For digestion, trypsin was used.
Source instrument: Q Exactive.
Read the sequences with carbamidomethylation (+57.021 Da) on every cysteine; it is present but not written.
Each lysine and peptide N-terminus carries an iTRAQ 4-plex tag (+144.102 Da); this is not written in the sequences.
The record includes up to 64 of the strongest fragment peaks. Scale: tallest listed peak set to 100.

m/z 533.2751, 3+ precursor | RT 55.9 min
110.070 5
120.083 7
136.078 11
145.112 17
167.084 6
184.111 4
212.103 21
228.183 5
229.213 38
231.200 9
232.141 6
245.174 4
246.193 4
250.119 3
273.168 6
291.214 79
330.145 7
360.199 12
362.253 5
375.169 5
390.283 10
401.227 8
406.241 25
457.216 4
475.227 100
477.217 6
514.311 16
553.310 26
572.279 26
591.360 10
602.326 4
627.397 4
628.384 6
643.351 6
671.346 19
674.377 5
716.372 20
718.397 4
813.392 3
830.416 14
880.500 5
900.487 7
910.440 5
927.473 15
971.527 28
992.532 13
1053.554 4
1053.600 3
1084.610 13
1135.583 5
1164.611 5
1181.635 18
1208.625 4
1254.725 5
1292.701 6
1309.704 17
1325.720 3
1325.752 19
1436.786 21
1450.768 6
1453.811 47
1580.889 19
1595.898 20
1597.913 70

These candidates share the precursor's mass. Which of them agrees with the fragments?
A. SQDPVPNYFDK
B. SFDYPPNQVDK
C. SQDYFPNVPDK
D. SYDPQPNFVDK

SQDPVPNYFDK, option A. Matched b and y ions stand at 11 for A, 3 for B, 5 for C and 3 for D.

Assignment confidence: almost certain
Interpreted peaks: 291.214 -> y1; 406.241 -> y2; 553.310 -> y3; 716.372 -> y4; 830.416 -> y5; 927.473 -> y6; 232.141 -> b1; 360.199 -> b2; 475.227 -> b3; 572.279 -> b4; 671.346 -> b5; 813.392 -> y5-NH3; 910.440 -> y6-NH3; 457.216 -> b3-H2O; 643.351 -> a5; 375.169 -> int(PNY)